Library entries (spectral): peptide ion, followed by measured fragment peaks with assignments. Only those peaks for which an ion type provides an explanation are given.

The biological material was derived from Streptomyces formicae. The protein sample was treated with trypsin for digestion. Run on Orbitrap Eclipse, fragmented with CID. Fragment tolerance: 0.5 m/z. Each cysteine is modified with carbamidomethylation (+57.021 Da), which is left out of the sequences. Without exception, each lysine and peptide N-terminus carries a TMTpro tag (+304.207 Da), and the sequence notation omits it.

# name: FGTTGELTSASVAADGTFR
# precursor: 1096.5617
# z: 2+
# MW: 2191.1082
mz;abundance %;annotation
424.3;7;a1
452.3;16;b1
480.2;79;y4
509.3;6;b2
595.3;6;y5
610.4;11;b3
666.3;8;y6
667.3;4;y6 13C
711.4;12;b4
737.4;22;y7
768.4;6;b5
836.3;4;y8
869.4;4;a6
897.5;43;b6
923.4;18;y9
982.6;4;a7
994.5;14;y10
1010.5;29;b7
1011.6;5;b7 13C
1081.5;24;y11
1082.5;5;y11 13C
1111.6;12;b8
1180.6;6;b9-H2O
1182.5;37;y12
1183.5;7;y12 13C
1198.6;10;b9
1251.6;14;b10-H2O
1252.6;4;b10-H2O 13C
1269.6;16;b10
1295.7;34;y13
1296.7;8;y13 13C
1338.7;6;b11-H2O
1356.6;14;b11
1424.6;8;y14
1437.7;24;b12-H2O
1438.7;6;b12-H2O 13C
1455.7;13;b12
1481.6;28;y15
1482.7;8;y15 13C
1526.8;18;b13
1527.7;4;b13 13C
1582.7;26;y16
1583.7;8;y16 13C
1597.8;9;b14
1683.8;9;y17
1684.7;4;y17 13C
1694.8;11;b15-H2O
1712.8;100;b15
1713.8;28;b15 13C
1722.8;6;y18-H2O
1740.8;46;y18
1741.8;16;y18 13C
Match confidence: near certain, 99%

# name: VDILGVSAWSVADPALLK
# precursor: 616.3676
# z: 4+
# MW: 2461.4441
mz;abundance %;annotation
339.3;11;y3²⁺
423.3;8;y5²⁺
451.3;100;y1
452.3;15;y1 13C
480.8;15;y6²⁺
516.4;19;y7²⁺
564.4;40;y2
623.4;10;b9²⁺
666.9;20;b10²⁺
702.4;35;y10²⁺
716.3;7;b11²⁺
751.9;25;b12²⁺
802.5;8;b5
893.4;10;b15²⁺
950.5;10;b16²⁺
1059.6;7;b8
Match confidence: near certain, 99%